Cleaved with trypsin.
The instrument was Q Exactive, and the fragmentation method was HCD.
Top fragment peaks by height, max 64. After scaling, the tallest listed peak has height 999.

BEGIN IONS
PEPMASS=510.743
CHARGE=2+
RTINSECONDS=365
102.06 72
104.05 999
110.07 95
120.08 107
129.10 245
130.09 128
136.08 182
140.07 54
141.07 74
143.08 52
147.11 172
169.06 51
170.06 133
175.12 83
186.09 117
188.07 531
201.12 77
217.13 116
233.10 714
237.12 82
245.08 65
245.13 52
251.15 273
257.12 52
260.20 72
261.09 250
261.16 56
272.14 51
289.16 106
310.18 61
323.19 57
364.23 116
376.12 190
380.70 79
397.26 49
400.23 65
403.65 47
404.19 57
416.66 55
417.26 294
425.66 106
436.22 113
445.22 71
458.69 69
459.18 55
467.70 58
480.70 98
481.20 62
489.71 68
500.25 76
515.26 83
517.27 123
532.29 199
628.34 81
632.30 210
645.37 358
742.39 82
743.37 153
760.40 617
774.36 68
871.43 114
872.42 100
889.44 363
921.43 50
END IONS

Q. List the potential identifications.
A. MEDLDRNK - 99%

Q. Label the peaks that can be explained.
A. 102.06 immonium E, 104.05 immonium M, 129.10 y1-H2O, 130.09 y1-NH3, 147.11 y1, 233.10 a2, 245.08 internal ED, 261.09 b2, 261.16 y2, 272.14 internal DR, 323.19 y5^2+, 376.12 b3, 380.70 y6^2+, 400.23 y3-NH3, 417.26 y3, 436.22 y7-H2O^2+, 445.22 y7^2+, 500.25 internal DLDR, 515.26 y4-NH3, 532.29 y4, 628.34 y5-NH3, 645.37 y5, 742.39 y6-H2O, 743.37 y6-NH3, 760.40 y6, 871.43 y7-H2O, 872.42 y7-NH3, 889.44 y7

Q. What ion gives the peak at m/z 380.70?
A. m/z 380.70 corresponds to y6^2+, i.e. the last 6 residues (DLDRNK), charge 2+.

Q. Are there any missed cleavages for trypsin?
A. missed=1; after R6.

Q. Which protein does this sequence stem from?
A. Protein S100-A6 (S100A6, P06703), residues 57 to 64.

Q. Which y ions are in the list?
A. y1, y2, y3, y4, y5, y6 and y7.